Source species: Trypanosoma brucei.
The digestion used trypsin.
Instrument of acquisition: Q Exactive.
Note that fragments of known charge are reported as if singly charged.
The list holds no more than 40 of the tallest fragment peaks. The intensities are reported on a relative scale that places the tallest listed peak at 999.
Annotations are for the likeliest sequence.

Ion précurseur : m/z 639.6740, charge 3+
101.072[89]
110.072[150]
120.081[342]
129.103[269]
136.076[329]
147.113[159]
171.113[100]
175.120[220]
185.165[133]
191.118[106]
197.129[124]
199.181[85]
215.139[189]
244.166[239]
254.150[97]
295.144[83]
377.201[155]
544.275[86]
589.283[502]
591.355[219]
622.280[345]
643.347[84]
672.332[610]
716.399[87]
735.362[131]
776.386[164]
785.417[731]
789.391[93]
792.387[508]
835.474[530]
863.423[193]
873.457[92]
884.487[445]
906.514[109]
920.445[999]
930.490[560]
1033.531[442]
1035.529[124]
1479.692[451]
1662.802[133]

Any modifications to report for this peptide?
No modification to report.

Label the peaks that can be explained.
175.120: y1, 377.201: y3, 622.280: y5, 735.362: y6, 792.387: y7, 863.423: y8, 920.445: y9, 1033.531: y10, 544.275: b6, 672.332: b7, 785.417: b8, 884.487: b9, 171.113: internal-IG, 101.072: Q immonium

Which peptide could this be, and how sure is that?
KTGDAAQIVIGAGINMAMR [high]

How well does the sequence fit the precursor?
Calculated m/z: 639.6730; error: +1.6 ppm.

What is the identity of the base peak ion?
The annotation at m/z 920.445 is y9, which stands for the last 9 residues (GAGINMAMR), charge 1+.

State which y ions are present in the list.
y1, y3, y5, y6, y7, y8, y9 and y10.

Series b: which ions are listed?
b6, b7, b8 and b9.